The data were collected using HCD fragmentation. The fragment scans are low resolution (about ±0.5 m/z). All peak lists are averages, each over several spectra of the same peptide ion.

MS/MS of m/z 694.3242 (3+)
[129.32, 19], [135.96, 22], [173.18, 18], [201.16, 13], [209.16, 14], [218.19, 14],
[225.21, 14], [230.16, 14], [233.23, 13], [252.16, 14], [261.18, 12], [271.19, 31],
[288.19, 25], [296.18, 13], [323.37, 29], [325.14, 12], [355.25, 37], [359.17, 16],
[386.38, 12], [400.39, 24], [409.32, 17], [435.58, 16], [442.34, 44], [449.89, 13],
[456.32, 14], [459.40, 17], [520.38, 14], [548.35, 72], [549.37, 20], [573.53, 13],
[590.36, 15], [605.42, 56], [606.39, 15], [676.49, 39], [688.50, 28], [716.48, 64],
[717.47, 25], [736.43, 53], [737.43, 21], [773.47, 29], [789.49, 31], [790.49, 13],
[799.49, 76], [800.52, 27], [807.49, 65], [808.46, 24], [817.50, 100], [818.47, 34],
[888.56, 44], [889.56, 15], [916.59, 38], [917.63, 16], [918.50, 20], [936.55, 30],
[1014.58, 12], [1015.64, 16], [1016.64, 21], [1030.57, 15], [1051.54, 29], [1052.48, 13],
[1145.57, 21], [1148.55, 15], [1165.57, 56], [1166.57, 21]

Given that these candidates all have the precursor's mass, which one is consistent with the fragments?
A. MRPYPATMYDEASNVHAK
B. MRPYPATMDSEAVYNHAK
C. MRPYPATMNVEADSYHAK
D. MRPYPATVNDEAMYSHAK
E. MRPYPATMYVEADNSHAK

Best fit: D
Series b and y, matched ions: 9 for A, 9 for B, 10 for C, 20 for D and 11 for E.

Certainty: near certain
Fragment ions:
218.19  y2
271.19  b2-NH3
288.19  b2
323.37  b5^2+
355.25  y3
409.32  b7^2+
442.34  y4
520.38  a4
548.35  b4
549.37  b4 13C
573.53  b10^2+
605.42  y5
606.39  y5 13C
716.48  b6
717.47  b6 13C
736.43  y6
737.43  y6 13C
789.49  y7-H2O or a7
799.49  b7-H2O
807.49  y7
808.46  y7 13C
817.50  b7
818.47  b7 13C
888.56  a8 or y16-H2O^2+
916.59  b8
917.63  b8 13C
918.50  y8-H2O
936.55  y8
1030.57  b9
1051.54  y9
1052.48  y9 13C
1145.57  b10
1148.55  y10-NH3
1165.57  y10
1166.57  y10 13C